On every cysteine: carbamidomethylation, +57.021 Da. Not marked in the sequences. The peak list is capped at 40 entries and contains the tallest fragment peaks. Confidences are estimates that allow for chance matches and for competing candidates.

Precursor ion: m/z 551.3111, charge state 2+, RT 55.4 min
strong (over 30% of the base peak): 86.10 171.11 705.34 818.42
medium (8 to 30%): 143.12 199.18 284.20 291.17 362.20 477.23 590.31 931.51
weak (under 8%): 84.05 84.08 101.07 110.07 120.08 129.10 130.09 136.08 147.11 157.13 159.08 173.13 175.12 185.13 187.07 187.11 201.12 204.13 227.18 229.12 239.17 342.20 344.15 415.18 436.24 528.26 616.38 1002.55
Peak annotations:
ion	m/z
imm(L/I)	86.10
b2	171.11
y8	818.42
y7	705.34
a2	143.12
IL-CO internal	199.18
b3	284.20
y9	931.51
y4	362.20
y3	291.17
y6	590.31
y5	477.23
y1-H2O	129.10
AI-CO internal	157.13
y10	1002.55
IL internal	227.18
y2	204.13
AI internal	185.13
imm(K-NH3)	84.08
LD internal	229.12
DIDA internal	415.18
LD-CO internal	201.12
ILD internal	342.20
y1	147.11
DID internal	344.15
DA internal	187.07
y2-NH3	187.11
AS internal	159.08
y1-NH3	130.09
Putative peptide: VAILDIDASGK (firm, 99%)
Modified residues: none; Molecular formula: C48H84N12O17; Calculated monoisotopic mass: 1100.6077 Da; Precursor error: -0.1 ppm; Share of listed intensity explained: 90%; Bonds covered: 10 of 10; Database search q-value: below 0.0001; Protein: Ribosomal protein S1 family protein (MXAN_3559, Q1D6H1); Residues: 492-502; Observed mass: 1100.608 Da

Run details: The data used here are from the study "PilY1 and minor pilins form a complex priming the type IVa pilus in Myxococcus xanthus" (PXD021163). The sample derives from Myxococcus xanthus DK 1622. Experimental condition: strain: DK1622 derivative. Digest: trypsin. Data were collected on Q Exactive.